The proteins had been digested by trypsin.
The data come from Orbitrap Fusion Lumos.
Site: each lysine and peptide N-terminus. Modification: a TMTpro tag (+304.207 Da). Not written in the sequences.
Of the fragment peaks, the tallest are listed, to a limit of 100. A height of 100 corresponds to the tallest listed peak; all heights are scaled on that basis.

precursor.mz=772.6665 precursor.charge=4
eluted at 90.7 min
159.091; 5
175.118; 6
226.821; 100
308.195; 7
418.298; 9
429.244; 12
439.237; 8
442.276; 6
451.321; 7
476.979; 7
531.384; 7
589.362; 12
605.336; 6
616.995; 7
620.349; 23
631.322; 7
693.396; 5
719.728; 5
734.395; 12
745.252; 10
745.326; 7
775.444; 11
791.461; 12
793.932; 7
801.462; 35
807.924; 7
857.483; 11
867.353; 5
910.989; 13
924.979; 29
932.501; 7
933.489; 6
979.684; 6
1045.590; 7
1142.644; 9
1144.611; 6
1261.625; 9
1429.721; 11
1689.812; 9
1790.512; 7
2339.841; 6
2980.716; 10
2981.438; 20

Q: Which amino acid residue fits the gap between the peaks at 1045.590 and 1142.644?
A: Delta = 97.054; match: proline (P) (residue mass 97.053).

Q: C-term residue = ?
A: R, arginine.

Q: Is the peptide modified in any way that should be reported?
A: The answer is no.

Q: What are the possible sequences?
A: IIMEYLDERFPHPPLMPVYPVAR [0.99]

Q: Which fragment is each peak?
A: 175.118 -> y1; 442.276 -> y4; 605.336 -> y5; 801.462 -> y7; 932.501 -> y8; 1045.590 -> y9; 1142.644 -> y10; 620.349 -> y11++; 418.298 -> b1; 531.384 -> b2; 791.461 -> b4; 734.395 -> b9++; 807.924 -> b10++; 924.979 -> b12++; 616.995 -> b12+++; 308.195 -> int PPL; 439.237 -> int PPLM